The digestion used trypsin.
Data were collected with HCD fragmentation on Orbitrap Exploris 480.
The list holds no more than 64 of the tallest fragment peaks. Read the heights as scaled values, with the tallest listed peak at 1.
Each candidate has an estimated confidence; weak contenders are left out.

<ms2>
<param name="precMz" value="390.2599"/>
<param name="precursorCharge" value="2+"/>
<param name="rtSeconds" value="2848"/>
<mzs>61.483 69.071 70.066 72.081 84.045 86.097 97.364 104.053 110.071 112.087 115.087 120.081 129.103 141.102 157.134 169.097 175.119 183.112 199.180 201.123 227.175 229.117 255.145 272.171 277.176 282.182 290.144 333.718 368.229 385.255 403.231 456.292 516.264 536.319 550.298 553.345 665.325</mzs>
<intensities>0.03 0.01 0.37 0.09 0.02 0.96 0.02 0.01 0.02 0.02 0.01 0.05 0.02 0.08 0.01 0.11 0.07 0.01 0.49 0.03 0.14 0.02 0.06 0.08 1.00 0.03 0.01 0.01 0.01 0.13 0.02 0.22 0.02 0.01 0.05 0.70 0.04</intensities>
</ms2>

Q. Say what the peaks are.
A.
  175.12 y(1)
  272.17 y(2)
  385.26 y(3)
  456.29 y(4)
  553.35 y(5)
  277.18 y(5) 2+
  333.72 y(6) 2+
  227.18 b(2)
  255.15 y(2)-NH3
  368.23 y(3)-NH3
  536.32 y(5)-NH3
  199.18 a(2)
  141.10 int PA-CO
  169.10 int PA
  282.18 int LPA
  70.07 imm(P)
  86.10 imm(L/I)
  112.09 imm(R-NH3)

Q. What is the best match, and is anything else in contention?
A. ILPALPR
Confidence in the match: almost certain, 99%

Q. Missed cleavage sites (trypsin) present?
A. No, none.